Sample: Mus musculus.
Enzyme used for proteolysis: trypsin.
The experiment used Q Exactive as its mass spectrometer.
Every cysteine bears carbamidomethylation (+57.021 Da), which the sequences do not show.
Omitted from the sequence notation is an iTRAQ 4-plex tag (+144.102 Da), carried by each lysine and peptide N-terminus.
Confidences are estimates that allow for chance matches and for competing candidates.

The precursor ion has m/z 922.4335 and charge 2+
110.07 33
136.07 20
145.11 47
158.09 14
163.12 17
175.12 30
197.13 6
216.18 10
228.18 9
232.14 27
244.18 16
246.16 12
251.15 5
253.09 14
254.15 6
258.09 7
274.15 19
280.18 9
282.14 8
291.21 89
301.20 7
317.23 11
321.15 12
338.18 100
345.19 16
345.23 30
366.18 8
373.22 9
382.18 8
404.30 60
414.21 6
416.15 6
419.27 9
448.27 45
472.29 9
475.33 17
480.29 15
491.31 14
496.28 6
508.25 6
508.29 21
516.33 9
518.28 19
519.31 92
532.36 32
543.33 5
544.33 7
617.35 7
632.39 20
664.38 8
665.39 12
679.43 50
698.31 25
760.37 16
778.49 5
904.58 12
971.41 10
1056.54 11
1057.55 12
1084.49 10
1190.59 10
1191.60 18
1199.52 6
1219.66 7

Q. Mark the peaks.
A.
  175.12 y1 +R
  338.18 y2 +Y
  698.31 y6
  971.41 y9 +TGD
  1084.49 y10 +I
  1199.52 y11 +D
  232.14 b1 +S
  345.23 b2 +L
  508.29 b3 +Y
  760.37 b5 +HD
  158.09 y1-NH3
  321.15 y2-NH3
  317.23 a2
  480.29 a3
  366.18 internal HDI
  414.21 internal LYH
  416.15 internal YHD
  110.07 immonium H
  136.07 immonium Y
  145.11 intact tag

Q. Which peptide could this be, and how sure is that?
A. SLYHDITGDTSGDYR - 0.99

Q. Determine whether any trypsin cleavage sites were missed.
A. Zero.

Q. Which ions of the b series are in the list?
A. b1, b2, b3 and b5.